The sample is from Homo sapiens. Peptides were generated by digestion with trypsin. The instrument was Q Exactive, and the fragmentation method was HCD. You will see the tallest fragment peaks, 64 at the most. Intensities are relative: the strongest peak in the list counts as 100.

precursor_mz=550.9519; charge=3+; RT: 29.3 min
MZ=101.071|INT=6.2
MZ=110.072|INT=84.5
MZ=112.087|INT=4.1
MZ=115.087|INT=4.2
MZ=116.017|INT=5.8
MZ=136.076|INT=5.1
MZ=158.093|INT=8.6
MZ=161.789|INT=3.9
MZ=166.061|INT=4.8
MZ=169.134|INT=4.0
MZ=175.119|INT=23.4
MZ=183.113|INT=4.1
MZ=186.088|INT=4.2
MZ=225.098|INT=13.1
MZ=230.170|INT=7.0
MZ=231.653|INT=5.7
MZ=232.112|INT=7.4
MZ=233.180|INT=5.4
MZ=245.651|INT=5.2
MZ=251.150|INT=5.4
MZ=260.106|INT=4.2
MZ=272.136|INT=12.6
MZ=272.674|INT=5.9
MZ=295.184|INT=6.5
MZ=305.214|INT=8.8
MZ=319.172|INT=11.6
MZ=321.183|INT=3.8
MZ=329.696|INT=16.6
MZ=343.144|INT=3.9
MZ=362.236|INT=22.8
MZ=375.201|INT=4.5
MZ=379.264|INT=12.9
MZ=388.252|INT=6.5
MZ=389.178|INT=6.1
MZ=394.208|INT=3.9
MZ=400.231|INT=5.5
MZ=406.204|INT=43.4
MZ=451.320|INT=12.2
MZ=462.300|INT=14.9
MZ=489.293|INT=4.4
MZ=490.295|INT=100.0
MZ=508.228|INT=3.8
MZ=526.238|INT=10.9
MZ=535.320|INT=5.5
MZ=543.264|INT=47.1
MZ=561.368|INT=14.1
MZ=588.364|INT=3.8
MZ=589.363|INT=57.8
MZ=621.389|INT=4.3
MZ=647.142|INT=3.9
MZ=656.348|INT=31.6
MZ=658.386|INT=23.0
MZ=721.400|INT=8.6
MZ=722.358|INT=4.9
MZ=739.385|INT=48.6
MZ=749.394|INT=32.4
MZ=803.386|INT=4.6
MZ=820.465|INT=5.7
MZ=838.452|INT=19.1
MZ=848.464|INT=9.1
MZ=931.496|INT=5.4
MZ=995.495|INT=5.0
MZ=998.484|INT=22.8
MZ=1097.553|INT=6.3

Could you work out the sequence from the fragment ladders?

For the precursor at m/z 550.9519 in charge state 3+, the neutral mass is 1649.834 Da.

Reading from the C-terminal end, the y series starts at water plus a proton (19.018):
y1 175.119: +156.101 = R
y3 319.172: +144.053 = a gap (could be G + S, in either order)
y4 406.204: +87.032 = S
y5 543.264: +137.060 = H
y6 656.348: +113.084 = L/I
y7 803.386: +147.038 = M(+15.99)
Whole peptide (MH+) minus the last y ion: 847.46 = unidentified residues

Take a proton (1.007) as the start and read the b series from the N-terminus:
b1 362.236: +361.229 = G with the terminal +304.21
b2 490.295: +128.059 = Q
b3 589.363: +99.068 = V
b4 749.394: +160.031 = C(+57.02)
b5 848.464: +99.070 = V
b6 995.495: +147.031 = M(+15.99)

Partial sequence: [+304.2071]-GQVC[+57.0215]VM[+15.9949]LHS[gap 144.053]R. Each L may be isoleucine.

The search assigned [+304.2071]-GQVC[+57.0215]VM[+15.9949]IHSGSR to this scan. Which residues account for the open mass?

144.053 Da is GS, whose residues add up to 144.053.
Whole peptide: calculated 1649.830 Da, measured 1649.834.

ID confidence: 0.99
Identified fragments: 175.12 y1, 319.17 y3, 406.20 y4, 543.26 y5, 272.14 y5²⁺, 656.35 y6, 803.39 y7, 362.24 b1, 490.30 b2, 589.36 b3, 749.39 b4, 848.46 b5, 995.50 b6, 158.09 y1-NH3, 389.18 y4-NH3, 526.24 y5-NH3, 739.39 y7-CH4SO, 838.45 y8-CH4SO, 998.48 y9-CH4SO, 1097.55 y10-CH4SO, 931.50 b6-CH4SO, 462.30 a2, 561.37 a3, 721.40 a4, 820.47 a5, 225.10 int HS, 232.11 int VC[+57.0215]-CO, 251.15 int IH, 260.11 int VC[+57.0215], 101.07 immonium Q, 110.07 immonium H, 112.09 immonium R-NH3, 305.21 intact tag